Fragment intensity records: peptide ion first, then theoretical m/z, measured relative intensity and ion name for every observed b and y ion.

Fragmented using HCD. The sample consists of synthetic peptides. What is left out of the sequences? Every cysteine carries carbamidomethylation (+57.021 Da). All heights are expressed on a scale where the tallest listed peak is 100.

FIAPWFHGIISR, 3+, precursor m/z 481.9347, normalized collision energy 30
175.119/5 y1
261.160/35 b2
262.151/6 y2
332.197/4 b3
341.703/23 y6^2
375.235/8 y3
415.238/14 y7^2
488.319/4 y4
508.277/27 y8^2
545.341/50 y5
556.804/100 y9^2
592.322/87 y10^2
648.864/1 y11^2
682.399/65 y6
829.468/58 y7
1015.547/28 y8
1112.600/4 y9

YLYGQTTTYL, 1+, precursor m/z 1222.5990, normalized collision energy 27
277.155/40 b2
295.165/14 y2
440.218/38 b3
497.239/20 b4
625.298/80 b5
726.346/100 b6
827.393/52 b7
928.441/88 b8
946.452/55 y8
1091.504/58 b9

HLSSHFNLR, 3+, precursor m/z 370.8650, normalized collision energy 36
175.119/60 y1
251.150/67 b2
281.640/8 b5^2
288.203/21 y2
338.182/7 b3
343.690/25 y5^2
387.206/4 y6^2
402.246/45 y3
425.214/13 b4
430.722/4 y7^2
549.314/100 y4
562.273/5 b5
686.373/10 y5
773.405/8 y6
860.437/11 y7

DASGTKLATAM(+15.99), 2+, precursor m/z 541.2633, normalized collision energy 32
166.053/100 y1
187.071/37 b2
237.090/32 y2
274.103/8 b3
338.138/9 y3
409.175/3 y4
432.173/4 b5
522.259/3 y5
560.267/3 b6
650.354/11 y6
673.352/7 b7
744.389/12 b8
751.402/7 y7
808.423/17 y8
845.436/5 b9
895.455/29 y9
916.473/5 b10